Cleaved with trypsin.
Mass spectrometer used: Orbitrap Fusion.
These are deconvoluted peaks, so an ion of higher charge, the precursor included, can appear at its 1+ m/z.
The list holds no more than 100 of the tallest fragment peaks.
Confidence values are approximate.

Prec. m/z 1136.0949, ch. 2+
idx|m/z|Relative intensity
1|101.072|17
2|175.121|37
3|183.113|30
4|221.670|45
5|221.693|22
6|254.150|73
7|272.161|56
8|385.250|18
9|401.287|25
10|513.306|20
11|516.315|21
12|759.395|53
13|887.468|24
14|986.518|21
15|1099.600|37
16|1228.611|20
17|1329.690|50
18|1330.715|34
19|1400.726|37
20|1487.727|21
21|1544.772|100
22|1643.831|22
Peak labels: y1 at 175.121, y3 at 401.287, y4 at 516.315, y7 at 759.395, y8 at 887.468, y9 at 986.518, y10 at 1099.600, y12 at 1329.690, y13 at 1400.726, y15 at 1544.772, y16 at 1643.831, b3 at 272.161, b4 at 385.250, b5 at 513.306, b2-H2O at 183.113, b3-H2O at 254.150, imm(Q) at 101.072
Best candidate: LSALQDVGSATELVQGADDILR
Match probability: 0.99
Next best: none
Modified residues: none
Molecular formula: C96H163N27O36
Mass error: -0.1 ppm
Explained intensity: 82%
Bond coverage: 14 of 21
Precursor neutral mass: 2270.175 Da